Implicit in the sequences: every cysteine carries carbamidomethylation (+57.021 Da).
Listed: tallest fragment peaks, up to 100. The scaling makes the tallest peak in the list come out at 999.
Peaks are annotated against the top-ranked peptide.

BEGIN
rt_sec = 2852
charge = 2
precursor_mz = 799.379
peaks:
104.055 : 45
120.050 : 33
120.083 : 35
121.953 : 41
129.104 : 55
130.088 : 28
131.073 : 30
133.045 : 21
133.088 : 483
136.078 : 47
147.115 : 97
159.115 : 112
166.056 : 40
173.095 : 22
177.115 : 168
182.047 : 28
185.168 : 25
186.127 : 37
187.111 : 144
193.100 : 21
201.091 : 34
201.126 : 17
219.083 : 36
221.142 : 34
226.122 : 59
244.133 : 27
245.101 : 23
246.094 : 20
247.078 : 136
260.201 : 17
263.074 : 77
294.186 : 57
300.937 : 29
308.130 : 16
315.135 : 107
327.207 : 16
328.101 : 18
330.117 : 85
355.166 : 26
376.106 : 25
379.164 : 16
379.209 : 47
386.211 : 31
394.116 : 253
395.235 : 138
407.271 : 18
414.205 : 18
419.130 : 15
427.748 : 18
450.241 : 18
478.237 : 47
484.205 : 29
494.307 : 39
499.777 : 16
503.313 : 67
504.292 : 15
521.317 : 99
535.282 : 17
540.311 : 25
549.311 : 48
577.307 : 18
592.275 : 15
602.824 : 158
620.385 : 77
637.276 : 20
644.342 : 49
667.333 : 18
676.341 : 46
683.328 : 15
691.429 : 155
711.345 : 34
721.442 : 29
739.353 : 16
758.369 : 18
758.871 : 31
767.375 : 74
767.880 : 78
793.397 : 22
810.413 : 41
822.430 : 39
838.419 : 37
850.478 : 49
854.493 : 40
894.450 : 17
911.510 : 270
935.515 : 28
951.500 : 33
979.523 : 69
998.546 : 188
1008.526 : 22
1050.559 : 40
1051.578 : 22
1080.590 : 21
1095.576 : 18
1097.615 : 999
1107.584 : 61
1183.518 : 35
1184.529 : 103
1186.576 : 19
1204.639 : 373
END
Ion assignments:
y1 +K 147.115
y2 +F 294.186
y3 +T 395.235
y4 +V 494.307
y6 +NL 721.442
y7 +E 850.478
y8 +E 979.523
y9 +A 1050.559
y10 +G 1107.584
y11 +P 1204.639
y11 2+ 602.824
y12 2+ +M(ox) 676.341
b2 +MD 247.078
b3 +M(ox) 394.116
y1-H2O 129.104
y1-NH3 130.088
y12-CH4SO 2+ 644.342
y12-H2O 2+ 667.333
b3-CH4SO 330.117
b3-H2O 376.106
a2 219.083
prec-CH4SO 2+ 767.375
internal PGA 226.122
internal NLV 327.207
internal PGAE 355.166
imm M 104.055
imm F 120.083
prec-CH4SO 2+ isotope 767.880
Interpretation: MDM(ox)PGAEENLVTFK - 98%
Calculated mass: 1596.7164 Da | Explained intensity: 32% | Bonds covered: 11 of 13 | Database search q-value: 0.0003 | Measured neutral mass: 1596.743 Da | Order not shown by the fragments: M1-D2, N9-L10

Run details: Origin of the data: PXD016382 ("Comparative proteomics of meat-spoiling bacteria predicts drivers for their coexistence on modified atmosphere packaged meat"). Sample details: material: bacterial cells; medium: meat simulation medium; time: exponential growth phase. Proteins were digested with trypsin. The spectra come from Q Exactive HF-X, and fragmentation was by HCD.